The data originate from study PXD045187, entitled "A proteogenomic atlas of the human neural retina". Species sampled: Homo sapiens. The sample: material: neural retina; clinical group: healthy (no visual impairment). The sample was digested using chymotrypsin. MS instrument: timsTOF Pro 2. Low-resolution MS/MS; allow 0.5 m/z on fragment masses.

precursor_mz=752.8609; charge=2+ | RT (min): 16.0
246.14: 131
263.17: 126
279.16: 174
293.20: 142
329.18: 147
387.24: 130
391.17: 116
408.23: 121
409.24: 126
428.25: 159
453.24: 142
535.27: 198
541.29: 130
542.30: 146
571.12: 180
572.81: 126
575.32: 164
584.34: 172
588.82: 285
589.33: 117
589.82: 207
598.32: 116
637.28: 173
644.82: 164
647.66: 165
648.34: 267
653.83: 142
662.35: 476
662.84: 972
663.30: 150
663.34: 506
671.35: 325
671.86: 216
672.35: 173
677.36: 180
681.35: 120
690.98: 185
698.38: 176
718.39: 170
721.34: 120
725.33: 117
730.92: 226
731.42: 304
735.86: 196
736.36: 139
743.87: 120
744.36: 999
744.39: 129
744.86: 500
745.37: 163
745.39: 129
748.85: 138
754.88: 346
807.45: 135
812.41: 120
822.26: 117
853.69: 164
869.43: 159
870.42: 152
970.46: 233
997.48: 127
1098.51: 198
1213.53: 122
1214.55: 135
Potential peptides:
* YKDQTGNNRVFY (near certain)
Modified residues: none
Theoretical neutral mass: 1503.7106 Da
Bonds covered: 10 of 11
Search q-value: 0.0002
From protein: Retinoschisin (RS1, O15537)
Organism: Homo sapiens
Peaks accounted for:
- y2+, 329.18
- y3+, 428.25
- y4+, 584.34
- y5+, 698.38
- y6+, 812.41
- y7+, 869.43
- y8+, 970.46
- y9+, 1098.51
- y10+, 1213.53
- y11++, 671.35
- b4+, 535.27
- b7+, 807.45
- y5-NH3+, 681.35
- b11++ or y11-H2O++, 662.35
- p-H2O++, 743.87